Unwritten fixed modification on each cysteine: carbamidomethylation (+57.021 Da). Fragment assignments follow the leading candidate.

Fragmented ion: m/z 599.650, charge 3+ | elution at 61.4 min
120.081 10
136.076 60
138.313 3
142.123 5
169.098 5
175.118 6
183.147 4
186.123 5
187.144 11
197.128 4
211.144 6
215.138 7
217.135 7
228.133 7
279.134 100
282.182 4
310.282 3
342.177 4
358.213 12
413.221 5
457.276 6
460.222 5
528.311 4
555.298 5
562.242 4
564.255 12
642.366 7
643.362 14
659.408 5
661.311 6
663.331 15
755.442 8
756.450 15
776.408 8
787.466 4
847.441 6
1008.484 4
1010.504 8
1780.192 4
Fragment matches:
m/z 120.08: imm. F
m/z 136.08: imm. Y
m/z 175.12: y1
m/z 187.14: a2
m/z 197.13: b2-H2O
m/z 215.14: b2
m/z 555.30: b5-H2O
m/z 564.26: y4
m/z 663.33: y5
m/z 776.41: y6
m/z 847.44: y7
m/z 1010.50: y8
Candidates:
1. LTPFNTLYALVQCTR | firm, 99%
Mods: only the fixed ones | Explained intensity: 37% | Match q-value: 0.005 | Neutral mass: 1795.928 Da

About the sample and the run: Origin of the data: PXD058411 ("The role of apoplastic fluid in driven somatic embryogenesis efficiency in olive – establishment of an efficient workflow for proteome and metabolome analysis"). Origin (species): Olea europaea subsp. europaea. Sample conditions: strain: cultivar Galega vulgar, embryogenic line; material: conditioned culture medium (secretome). The enzyme used for digestion was trypsin. The experiment used Orbitrap Exploris 240 as its mass spectrometer.